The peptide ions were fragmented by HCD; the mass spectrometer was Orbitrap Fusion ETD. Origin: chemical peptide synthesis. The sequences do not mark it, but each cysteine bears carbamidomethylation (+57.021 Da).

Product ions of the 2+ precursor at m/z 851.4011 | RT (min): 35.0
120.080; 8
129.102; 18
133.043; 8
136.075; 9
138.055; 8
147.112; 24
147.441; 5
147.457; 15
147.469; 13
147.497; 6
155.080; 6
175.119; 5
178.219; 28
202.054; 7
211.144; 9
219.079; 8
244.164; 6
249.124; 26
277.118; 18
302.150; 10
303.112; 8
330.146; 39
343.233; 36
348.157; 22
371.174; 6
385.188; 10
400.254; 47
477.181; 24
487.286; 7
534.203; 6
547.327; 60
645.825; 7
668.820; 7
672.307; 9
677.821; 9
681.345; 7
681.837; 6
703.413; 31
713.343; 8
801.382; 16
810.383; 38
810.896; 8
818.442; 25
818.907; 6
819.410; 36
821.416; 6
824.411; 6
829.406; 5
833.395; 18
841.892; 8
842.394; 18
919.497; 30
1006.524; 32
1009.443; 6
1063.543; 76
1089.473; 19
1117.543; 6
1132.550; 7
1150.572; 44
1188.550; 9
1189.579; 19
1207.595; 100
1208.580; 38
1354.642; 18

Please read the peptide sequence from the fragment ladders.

The precursor ion (m/z 851.4011, charge 2+) has a neutral mass of 1700.788 Da.

y ladder (C-terminus first), start = water + proton (19.018):
y1 147.112: +128.094 = K
y3 343.233: +196.121 = a gap, perhaps P + V
y4 400.254: +57.021 = G
y5 547.327: +147.073 = F
y ion 703.413: +156.086 = a gap, perhaps R, or G + V
y ion 818.442: +115.029 = D
y ion 919.497: +101.055 = T
y ion 1006.524: +87.027 = S
y ion 1063.543: +57.019 = G
y ion 1150.572: +87.029 = S
y ion 1207.595: +57.023 = G
y ion 1354.642: +147.047 = M(+15.99)
Going from the last y ion to the whole peptide (MH+): 347.15 = a gap of unknown composition

The b ladder begins at 1.007 (a proton) and is read from the N-terminus:
b2 277.118: +276.111 = a gap, perhaps E + F
b3 348.157: +71.039 = A

Putting the steps together: [276.111]AM[+15.9949]GSGSTD[156.086]FG[196.121]K. This is not a full sequence.

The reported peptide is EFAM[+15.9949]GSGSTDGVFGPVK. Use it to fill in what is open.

The gap of 276.111 is EF, calculated 276.111.
The gap of 156.086 is GV, calculated 156.090.
The gap of 196.121 is PV, calculated 196.121.
Peptide mass: 1700.772 Da (calculated).

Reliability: fairly confident
Peak labels: y13+ at 1207.595; y11+ at 1063.543; y5+ at 547.327; y4+ at 400.254; y12+ at 1150.572; b3-H2O+ at 330.146; y13+ isotope at 1208.580; y3+ at 343.233; y10+ at 1006.524; y7+ at 703.413; y9+ at 919.497; a2+ at 249.124; y8+ at 818.442; b4-H2O+ at 477.181; y1+ at 147.112; b3+ at 348.157; y13-H2O+ at 1189.579; y14+ at 1354.642; precursor-H2O++ at 842.394; y1-H2O+ at 129.102; b2+ at 277.118; int FGP at 302.150; y14++ at 677.821; int AM[+15.9949] at 219.079; Imm-F at 120.080; y15++ at 713.343; y14-CH4SO++ at 645.825; y12-H2O+ at 1132.550; y14-H2O++ at 668.820; y15-CH4SO++ at 681.345; b5-H2O+ at 534.203; int GP at 155.080; y15-CH4SO++ isotope at 681.837